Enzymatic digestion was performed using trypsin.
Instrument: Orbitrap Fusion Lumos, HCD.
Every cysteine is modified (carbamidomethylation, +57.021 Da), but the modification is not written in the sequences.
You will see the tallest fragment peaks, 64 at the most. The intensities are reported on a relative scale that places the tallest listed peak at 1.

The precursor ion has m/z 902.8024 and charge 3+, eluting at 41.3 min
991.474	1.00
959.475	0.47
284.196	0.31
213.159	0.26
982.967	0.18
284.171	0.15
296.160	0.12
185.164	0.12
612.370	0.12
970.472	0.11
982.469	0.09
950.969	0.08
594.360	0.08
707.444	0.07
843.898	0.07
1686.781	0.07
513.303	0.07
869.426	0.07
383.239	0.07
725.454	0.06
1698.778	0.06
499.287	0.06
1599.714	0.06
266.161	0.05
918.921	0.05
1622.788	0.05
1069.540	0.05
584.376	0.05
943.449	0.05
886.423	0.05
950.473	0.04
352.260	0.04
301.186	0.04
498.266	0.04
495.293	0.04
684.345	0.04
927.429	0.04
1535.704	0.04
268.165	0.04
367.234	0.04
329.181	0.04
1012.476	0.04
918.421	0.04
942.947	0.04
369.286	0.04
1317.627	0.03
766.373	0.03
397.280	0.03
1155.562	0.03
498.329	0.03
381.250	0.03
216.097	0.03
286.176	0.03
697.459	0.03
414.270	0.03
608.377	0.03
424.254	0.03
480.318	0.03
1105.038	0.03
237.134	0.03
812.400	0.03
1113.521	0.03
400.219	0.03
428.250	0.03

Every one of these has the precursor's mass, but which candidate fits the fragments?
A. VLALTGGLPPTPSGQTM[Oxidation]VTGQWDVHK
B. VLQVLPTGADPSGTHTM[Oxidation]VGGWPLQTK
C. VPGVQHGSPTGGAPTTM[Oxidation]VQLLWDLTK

Best fit: A
A count of matched b and y ions gives 21 for A, 1 for B and 0 for C.

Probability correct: 99%
Matched peaks:
* 284.171 = y2 +HK
* 383.239 = y3 +V
* 498.266 = y4 +D
* 684.345 = y5 +W
* 812.400 = y6 +Q
* 869.426 = y7 +G
* 970.472 = y8 +T
* 1069.540 = y9 +V
* 1317.627 = y11 +TM[Oxidation]
* 1686.781 = y15
* 843.898 = y15^2
* 942.947 = y17^2 +PT
* 991.474 = y18^2 +P
* 1105.038 = y21^2 +GGL
* 1155.562 = y22^2 +T
* 213.159 = b2 +VL
* 284.196 = b3 +A
* 397.280 = b4 +L
* 498.329 = b5 +T
* 612.370 = b7 +GG
* 725.454 = b8 +L
* 266.161 = y2-H2O
* 1622.788 = y15-CH4SO
* 959.475 = y18-CH4SO^2
* 982.469 = y18-H2O^2
* 982.967 = y18-NH3^2
* 480.318 = b5-H2O
* 594.360 = b7-H2O
* 707.444 = b8-H2O
* 185.164 = a2
* 369.286 = a4
* 584.376 = a7
* 697.459 = a8
* 216.097 = int(TGG)
* 237.134 = int(VH)
* 268.165 = int(GLP)
* 286.176 = int(ALT)
* 296.160 = int(PPT)
* 329.181 = int(LTGG)
* 943.449 = y17^2 isotope